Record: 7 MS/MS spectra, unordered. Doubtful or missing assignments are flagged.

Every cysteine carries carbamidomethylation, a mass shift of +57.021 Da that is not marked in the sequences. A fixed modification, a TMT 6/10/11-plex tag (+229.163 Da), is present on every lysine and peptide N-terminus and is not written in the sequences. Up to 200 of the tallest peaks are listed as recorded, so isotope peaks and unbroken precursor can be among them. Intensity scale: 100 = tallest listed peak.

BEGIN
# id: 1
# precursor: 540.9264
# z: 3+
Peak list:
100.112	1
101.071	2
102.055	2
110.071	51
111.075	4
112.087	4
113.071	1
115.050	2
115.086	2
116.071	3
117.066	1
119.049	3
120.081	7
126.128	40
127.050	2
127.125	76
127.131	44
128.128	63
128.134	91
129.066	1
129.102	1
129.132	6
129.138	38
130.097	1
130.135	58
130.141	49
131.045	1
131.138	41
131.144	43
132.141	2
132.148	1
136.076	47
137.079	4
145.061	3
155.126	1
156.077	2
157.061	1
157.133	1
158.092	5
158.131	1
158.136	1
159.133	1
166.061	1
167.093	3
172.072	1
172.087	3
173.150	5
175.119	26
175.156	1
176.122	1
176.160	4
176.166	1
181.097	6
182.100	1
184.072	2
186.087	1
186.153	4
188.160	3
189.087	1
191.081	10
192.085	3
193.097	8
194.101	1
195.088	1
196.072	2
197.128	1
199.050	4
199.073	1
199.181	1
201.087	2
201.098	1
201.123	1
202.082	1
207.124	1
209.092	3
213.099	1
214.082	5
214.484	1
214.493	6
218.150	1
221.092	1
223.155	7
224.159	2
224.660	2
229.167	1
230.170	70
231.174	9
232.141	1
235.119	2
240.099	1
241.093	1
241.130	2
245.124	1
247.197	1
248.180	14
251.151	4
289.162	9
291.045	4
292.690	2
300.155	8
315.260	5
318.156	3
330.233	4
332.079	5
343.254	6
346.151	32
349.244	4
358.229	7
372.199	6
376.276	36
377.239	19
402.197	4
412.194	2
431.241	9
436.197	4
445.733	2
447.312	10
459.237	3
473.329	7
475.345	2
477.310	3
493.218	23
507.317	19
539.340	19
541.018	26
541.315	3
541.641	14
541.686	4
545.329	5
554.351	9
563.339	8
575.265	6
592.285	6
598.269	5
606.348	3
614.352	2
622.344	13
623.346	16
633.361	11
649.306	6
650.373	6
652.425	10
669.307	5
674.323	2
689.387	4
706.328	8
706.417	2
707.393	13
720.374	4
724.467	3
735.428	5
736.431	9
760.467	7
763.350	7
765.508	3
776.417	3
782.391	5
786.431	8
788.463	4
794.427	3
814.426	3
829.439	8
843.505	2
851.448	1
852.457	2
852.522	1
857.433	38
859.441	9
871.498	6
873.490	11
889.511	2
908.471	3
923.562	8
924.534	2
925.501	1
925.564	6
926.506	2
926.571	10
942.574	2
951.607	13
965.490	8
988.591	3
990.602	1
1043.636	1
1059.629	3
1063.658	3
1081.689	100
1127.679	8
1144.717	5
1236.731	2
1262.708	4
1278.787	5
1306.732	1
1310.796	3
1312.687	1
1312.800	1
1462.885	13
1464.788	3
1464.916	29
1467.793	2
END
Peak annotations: 175.119 = y1 +R, 436.197 = y4 +GGM[+15.9949], 493.218 = y5 +G, 377.239 = b1 +F, 563.339 = b3 +VS, 650.373 = b4 +S, 707.393 = b5 +G, 794.427 = b6 +S, 851.448 = b7 +G, 908.471 = b8 +G, 965.490 = b9 +G, 158.092 = y1-NH3, 372.199 = y4-CH4SO, 592.285 = y6-CH4SO, 649.306 = y7-CH4SO, 706.328 = y8-CH4SO, 763.350 = y9-CH4SO, 545.329 = b3-H2O, 689.387 = b5-H2O, 776.417 = b6-H2O, 349.244 = a1, 112.087 = Imm-R-NH3, 120.081 = Imm-F, 136.076 = Imm-Y, 230.170 = intact tag, 126.128 = reporter ion, 127.125 = reporter ion, 127.131 = reporter ion, 128.128 = reporter ion, 128.134 = reporter ion, 129.132 = reporter ion, 129.138 = reporter ion, 130.135 = reporter ion, 130.141 = reporter ion, 131.138 = reporter ion, 131.144 = reporter ion, 132.141 = reporter ion M+1, 132.148 = reporter ion M+1, 137.079 = Imm-Y M+1, 176.122 = y1 M+1, 231.174 = intact tag M+1
Putative peptide: FVSSGSGGGYGGGM[+15.9949]R (prob. 0.99)
Elemental formula: C65[13C]4H106N19[15N]O23S
Share of listed intensity explained: 48%
Measured neutral mass: 1619.757 Da
Residues the ladder does not order: V2-S3, G12-M14

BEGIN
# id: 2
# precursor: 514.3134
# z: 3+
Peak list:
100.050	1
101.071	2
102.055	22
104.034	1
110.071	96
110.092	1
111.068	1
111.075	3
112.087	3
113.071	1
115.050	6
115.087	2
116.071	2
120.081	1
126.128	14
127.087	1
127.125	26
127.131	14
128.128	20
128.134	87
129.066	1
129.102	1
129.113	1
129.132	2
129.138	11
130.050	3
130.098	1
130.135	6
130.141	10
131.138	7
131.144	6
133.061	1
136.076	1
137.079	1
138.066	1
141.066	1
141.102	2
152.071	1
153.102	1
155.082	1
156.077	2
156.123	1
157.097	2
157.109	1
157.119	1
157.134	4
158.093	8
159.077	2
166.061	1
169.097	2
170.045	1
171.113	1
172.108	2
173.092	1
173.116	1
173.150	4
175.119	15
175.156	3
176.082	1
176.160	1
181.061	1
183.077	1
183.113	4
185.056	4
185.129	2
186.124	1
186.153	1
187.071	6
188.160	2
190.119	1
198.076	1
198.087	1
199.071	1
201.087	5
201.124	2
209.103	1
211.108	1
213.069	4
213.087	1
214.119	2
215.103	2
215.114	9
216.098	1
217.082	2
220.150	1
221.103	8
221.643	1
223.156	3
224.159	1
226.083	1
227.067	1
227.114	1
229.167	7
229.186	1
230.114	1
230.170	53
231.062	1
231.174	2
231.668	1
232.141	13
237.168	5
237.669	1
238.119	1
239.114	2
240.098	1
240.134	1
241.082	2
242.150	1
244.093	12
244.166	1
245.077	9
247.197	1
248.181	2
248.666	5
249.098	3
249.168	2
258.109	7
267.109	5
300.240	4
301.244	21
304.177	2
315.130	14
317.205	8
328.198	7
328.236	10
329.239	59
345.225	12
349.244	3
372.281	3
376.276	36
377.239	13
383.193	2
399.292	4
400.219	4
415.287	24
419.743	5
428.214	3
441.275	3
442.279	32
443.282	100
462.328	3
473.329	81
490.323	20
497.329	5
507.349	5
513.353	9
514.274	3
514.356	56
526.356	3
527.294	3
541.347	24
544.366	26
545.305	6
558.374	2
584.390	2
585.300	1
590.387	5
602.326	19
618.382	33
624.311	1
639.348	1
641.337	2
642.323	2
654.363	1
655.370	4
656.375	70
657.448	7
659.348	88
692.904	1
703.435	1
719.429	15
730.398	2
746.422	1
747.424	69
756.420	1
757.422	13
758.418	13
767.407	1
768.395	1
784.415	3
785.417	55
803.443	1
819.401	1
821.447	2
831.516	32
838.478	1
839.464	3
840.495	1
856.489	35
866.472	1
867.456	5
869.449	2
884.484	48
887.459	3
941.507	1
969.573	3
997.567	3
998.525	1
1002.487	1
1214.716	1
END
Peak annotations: 376.276 = y1 +K, 473.329 = y2 +P, 237.168 = y2++, 544.366 = y3 +A, 657.448 = y4 +L, 377.239 = b1 +F, 490.323 = b2 +L, 618.382 = b3 +Q, 747.424 = b4 +E, 884.484 = b5 +H, 997.567 = b6 +L, 526.356 = y3-H2O, 730.398 = b4-NH3, 866.472 = b5-H2O, 867.456 = b5-NH3, 349.244 = a1, 462.328 = a2, 590.387 = a3, 719.429 = a4, 856.489 = a5, 969.573 = a6, 101.071 = Imm-Q, 102.055 = Imm-E, 110.071 = Imm-H, 120.081 = Imm-F, 230.170 = intact tag, 126.128 = reporter ion, 127.125 = reporter ion, 127.131 = reporter ion, 128.128 = reporter ion, 128.134 = reporter ion, 129.132 = reporter ion, 129.138 = reporter ion, 130.135 = reporter ion, 130.141 = reporter ion, 131.138 = reporter ion, 131.144 = reporter ion, 111.075 = Imm-H M+1, 231.174 = intact tag M+1, 237.669 = y2++ M+1
Putative peptide: FLQEHLAPK (prob. 0.99)
Elemental formula: C67[13C]8H119N15[15N]2O17
Share of listed intensity explained: 45%
Measured neutral mass: 1539.918 Da
Residues the ladder does not order: none

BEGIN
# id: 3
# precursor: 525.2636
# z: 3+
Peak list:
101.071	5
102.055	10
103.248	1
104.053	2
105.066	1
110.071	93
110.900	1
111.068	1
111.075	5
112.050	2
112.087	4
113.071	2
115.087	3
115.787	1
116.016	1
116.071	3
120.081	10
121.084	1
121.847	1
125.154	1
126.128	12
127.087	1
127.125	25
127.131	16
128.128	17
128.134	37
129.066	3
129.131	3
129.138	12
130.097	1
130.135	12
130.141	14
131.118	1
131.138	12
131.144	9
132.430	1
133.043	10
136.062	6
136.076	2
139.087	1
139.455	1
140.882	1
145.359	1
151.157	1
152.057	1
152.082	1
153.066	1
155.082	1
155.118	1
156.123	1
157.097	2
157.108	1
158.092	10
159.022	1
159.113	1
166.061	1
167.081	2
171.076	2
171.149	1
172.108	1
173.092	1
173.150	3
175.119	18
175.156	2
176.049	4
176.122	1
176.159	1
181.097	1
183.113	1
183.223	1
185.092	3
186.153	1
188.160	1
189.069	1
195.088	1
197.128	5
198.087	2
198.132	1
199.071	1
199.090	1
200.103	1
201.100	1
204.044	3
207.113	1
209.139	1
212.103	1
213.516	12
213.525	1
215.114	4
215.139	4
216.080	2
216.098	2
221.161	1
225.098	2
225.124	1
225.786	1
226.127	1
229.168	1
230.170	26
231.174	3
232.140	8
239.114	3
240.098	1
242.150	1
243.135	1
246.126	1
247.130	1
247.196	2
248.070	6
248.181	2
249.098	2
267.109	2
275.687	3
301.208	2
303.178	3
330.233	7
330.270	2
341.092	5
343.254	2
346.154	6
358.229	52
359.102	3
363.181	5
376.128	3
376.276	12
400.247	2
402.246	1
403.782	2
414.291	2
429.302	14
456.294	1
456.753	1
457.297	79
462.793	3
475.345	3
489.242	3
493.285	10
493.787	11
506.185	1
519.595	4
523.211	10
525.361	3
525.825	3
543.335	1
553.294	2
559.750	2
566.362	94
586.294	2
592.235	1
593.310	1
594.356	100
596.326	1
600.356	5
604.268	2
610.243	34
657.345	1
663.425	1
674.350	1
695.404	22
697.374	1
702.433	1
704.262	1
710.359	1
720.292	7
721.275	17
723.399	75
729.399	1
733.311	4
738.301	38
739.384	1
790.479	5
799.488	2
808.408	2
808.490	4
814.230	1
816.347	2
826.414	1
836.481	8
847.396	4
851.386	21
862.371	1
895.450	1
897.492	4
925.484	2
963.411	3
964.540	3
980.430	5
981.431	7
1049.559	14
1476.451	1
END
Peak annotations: 175.119 = y1 +R, 232.140 = y2 +G, 363.181 = y3 +M, 523.211 = y4 +C, 610.243 = y5 +S, 738.301 = y6 +Q, 851.386 = y7 +I, 980.430 = y8 +E, 358.229 = b1 +Q, 457.297 = b2 +V, 594.356 = b3 +H, 723.399 = b4 +E, 836.481 = b5 +I, 964.540 = b6 +Q, 157.108 = y1-H2O, 158.092 = y1-NH3, 215.114 = y2-NH3, 346.154 = y3-NH3, 506.185 = y4-NH3, 592.235 = y5-H2O, 720.292 = y6-H2O, 721.275 = y6-NH3, 330.233 = a1, 429.302 = a2, 566.362 = a3, 695.404 = a4, 808.490 = a5, 189.069 = MG internal, 198.087 = QS-H2O internal, 215.139 = EI-CO internal, 216.098 = QS internal, 225.124 = EI-H2O internal, 239.114 = HE-CO internal, 242.150 = IQ internal, 243.135 = EI internal, 248.070 = SC internal, 249.098 = HE-H2O internal, 267.109 = HE internal, 376.128 = QSC internal, 101.071 = Imm-Q, 102.055 = Imm-E, 104.053 = Imm-M, 110.071 = Imm-H, 112.087 = Imm-R-NH3, 133.043 = Imm-C(cam), 230.170 = intact tag, 126.128 = reporter ion, 127.125 = reporter ion, 127.131 = reporter ion, 128.128 = reporter ion, 128.134 = reporter ion, 129.131 = reporter ion, 129.138 = reporter ion, 130.135 = reporter ion, 130.141 = reporter ion, 131.138 = reporter ion, 131.144 = reporter ion, 111.075 = Imm-H M+1, 176.122 = y1 M+1, 199.090 = QS-H2O internal M+1, 231.174 = intact tag M+1
Putative peptide: QVHEIQSCMGR (prob. 0.99)
Elemental formula: C61[13C]4H109N20[15N]O20S2
Share of listed intensity explained: 79%
Measured neutral mass: 1572.769 Da
Residues the ladder does not order: none

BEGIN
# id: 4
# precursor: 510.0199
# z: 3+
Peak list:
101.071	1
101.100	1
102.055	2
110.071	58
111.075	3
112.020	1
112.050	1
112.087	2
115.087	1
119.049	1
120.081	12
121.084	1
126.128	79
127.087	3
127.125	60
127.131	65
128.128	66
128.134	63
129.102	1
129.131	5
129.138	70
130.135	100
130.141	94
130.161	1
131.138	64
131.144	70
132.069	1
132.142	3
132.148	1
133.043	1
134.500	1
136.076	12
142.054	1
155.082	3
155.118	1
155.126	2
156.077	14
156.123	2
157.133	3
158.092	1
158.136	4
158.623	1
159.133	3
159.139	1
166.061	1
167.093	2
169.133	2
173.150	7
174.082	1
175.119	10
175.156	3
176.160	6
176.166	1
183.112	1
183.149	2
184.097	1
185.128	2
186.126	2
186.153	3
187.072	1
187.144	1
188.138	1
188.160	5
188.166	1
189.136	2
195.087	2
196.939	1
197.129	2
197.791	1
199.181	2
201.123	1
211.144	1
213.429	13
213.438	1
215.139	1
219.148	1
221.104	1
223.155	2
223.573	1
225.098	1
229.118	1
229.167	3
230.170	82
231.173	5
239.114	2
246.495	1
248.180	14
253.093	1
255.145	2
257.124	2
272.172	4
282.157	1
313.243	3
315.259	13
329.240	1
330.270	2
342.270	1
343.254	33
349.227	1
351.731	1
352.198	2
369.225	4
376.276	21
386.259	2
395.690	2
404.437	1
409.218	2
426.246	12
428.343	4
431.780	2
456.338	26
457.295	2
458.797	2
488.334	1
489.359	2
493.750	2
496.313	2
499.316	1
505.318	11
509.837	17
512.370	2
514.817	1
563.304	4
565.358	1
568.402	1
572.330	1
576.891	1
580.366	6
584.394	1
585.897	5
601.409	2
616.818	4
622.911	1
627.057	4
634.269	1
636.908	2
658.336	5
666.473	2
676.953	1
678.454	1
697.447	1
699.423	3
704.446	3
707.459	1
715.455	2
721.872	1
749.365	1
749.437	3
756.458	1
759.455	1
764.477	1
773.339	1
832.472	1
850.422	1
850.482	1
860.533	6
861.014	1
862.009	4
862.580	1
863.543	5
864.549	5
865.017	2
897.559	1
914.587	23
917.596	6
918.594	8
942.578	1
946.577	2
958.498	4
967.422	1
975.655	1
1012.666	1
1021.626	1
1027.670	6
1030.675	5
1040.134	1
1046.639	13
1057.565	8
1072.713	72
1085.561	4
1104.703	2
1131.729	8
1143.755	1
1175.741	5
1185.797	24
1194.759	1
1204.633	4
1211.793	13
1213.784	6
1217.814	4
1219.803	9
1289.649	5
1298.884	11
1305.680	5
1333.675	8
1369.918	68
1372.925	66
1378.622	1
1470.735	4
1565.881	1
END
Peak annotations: 376.276 = y1 +K, 505.318 = y2 +E, 862.580 = y3 +K, 975.655 = y4 +L, 488.334 = y4++, 1072.713 = y5 +P, 1185.797 = y6 +L, 343.254 = b1 +L, 456.338 = b2 +L, 666.473 = b4 +PL, 512.370 = b5++ +K, 576.891 = b6++ +E, 584.394 = y6-H2O++, 315.259 = a1, 428.343 = a2, 568.402 = PLK internal, 697.447 = PLKE internal, 102.055 = Imm-E, 230.170 = intact tag, 126.128 = reporter ion, 127.125 = reporter ion, 127.131 = reporter ion, 128.128 = reporter ion, 128.134 = reporter ion, 129.131 = reporter ion, 129.138 = reporter ion, 130.135 = reporter ion, 130.141 = reporter ion, 131.138 = reporter ion, 131.144 = reporter ion, 132.142 = reporter ion M+1, 132.148 = reporter ion M+1, 231.173 = intact tag M+1
Putative peptide: LLPLKEK (prob. 0.60)
Measured neutral mass: 1527.038 Da

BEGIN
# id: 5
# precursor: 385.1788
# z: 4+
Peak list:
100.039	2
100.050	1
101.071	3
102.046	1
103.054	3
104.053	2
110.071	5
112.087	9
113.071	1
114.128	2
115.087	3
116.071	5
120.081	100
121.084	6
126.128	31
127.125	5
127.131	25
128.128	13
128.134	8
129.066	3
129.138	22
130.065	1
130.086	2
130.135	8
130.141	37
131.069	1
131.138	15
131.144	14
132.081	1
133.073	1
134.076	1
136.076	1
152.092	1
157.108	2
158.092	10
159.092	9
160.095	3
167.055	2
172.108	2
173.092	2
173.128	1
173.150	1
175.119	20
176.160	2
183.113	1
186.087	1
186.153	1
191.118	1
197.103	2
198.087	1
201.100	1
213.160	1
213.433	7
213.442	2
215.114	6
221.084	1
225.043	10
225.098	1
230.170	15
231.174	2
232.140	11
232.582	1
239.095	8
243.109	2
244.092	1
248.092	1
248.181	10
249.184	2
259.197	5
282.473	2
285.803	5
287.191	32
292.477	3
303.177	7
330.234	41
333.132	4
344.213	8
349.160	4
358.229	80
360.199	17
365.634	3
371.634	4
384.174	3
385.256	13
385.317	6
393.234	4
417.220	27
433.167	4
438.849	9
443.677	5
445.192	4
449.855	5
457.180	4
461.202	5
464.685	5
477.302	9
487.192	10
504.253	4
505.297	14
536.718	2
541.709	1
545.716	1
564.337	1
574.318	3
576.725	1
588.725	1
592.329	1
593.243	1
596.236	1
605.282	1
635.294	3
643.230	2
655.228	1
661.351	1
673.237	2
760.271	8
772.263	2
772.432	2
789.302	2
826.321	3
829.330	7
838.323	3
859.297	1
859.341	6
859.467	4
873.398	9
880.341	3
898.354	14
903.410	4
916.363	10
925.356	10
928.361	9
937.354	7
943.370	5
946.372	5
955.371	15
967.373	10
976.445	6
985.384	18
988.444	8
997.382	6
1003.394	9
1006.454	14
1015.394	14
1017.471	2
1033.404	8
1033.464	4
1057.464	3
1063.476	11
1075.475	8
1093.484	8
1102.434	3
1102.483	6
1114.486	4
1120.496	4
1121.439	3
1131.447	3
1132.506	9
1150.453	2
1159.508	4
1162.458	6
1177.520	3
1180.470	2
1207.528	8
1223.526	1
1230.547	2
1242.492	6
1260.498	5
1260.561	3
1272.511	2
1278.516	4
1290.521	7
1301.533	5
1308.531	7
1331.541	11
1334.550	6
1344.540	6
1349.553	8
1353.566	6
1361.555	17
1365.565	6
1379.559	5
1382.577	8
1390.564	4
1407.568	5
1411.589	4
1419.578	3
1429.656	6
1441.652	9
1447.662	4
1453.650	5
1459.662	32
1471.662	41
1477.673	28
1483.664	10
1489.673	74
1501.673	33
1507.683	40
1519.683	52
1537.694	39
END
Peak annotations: none made
Putative peptide: unknown
Measured neutral mass: 1536.686 Da

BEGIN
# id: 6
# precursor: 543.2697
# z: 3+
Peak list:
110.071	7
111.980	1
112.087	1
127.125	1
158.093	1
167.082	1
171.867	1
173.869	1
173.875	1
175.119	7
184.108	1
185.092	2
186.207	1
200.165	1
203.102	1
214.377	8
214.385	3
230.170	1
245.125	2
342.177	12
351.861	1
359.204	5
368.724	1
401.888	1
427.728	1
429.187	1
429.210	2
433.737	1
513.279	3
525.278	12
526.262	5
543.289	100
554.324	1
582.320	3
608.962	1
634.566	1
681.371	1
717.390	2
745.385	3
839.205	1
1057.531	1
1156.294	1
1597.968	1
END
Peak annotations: none made
Putative peptide: no peptide assigned
Measured neutral mass: 1626.787 Da

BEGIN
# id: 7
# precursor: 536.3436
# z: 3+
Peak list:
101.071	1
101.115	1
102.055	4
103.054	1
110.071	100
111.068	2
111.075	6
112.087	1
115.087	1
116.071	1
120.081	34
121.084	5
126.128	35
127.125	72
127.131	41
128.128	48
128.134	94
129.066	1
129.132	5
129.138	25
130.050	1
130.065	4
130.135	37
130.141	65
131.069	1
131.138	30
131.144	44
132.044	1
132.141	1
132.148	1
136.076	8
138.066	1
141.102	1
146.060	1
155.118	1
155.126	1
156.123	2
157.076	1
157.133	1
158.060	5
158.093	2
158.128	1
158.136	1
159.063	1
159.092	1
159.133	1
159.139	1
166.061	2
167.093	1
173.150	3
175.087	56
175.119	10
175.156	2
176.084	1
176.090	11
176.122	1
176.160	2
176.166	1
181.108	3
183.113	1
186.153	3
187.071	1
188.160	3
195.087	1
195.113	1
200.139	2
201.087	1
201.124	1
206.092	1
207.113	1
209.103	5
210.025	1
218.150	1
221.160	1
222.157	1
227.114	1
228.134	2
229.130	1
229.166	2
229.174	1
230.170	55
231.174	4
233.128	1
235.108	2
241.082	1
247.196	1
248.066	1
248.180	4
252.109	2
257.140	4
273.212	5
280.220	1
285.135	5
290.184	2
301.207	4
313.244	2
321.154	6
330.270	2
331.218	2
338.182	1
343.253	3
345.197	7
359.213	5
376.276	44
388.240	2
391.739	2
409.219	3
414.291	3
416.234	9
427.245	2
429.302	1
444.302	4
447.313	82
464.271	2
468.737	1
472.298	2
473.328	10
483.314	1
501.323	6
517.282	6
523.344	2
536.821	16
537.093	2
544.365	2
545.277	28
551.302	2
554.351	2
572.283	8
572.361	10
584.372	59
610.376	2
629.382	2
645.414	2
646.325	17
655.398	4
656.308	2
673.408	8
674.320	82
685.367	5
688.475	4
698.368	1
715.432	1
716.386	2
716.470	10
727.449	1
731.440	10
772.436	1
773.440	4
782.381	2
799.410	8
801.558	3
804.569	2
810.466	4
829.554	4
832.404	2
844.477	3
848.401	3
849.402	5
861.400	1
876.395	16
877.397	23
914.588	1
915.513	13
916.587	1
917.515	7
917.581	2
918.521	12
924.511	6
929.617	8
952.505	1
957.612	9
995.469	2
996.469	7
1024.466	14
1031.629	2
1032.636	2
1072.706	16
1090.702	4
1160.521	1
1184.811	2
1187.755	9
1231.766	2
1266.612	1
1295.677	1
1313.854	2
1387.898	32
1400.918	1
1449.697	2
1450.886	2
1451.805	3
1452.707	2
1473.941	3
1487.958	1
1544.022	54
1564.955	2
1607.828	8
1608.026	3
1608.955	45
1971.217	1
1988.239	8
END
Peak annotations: 376.276 = y1 +K, 523.344 = y2 +F, 610.376 = y3 +S, 331.218 = b1 +T, 444.302 = b2 +L, 572.361 = b3 +Q, 554.351 = b3-H2O, 544.365 = a3, 101.071 = Imm-Q, 112.087 = Imm-R-NH3, 120.081 = Imm-F, 230.170 = intact tag, 126.128 = reporter ion, 127.125 = reporter ion, 127.131 = reporter ion, 128.128 = reporter ion, 128.134 = reporter ion, 129.132 = reporter ion, 129.138 = reporter ion, 130.135 = reporter ion, 130.141 = reporter ion, 131.138 = reporter ion, 131.144 = reporter ion, 121.084 = Imm-F M+1, 132.141 = reporter ion M+1, 132.148 = reporter ion M+1, 231.174 = intact tag M+1
Putative peptide: TLQRLRSFK (prob. 0.35)
Measured neutral mass: 1606.009 Da

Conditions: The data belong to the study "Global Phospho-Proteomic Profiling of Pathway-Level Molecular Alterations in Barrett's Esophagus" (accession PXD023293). The origin of the sample is Homo sapiens. Proteins were proteolysed with trypsin. Mass spectrometer: Q Exactive HF-X. Peaks come from MaxQuant's processed lists, in which most multiply charged fragments are given as 1+.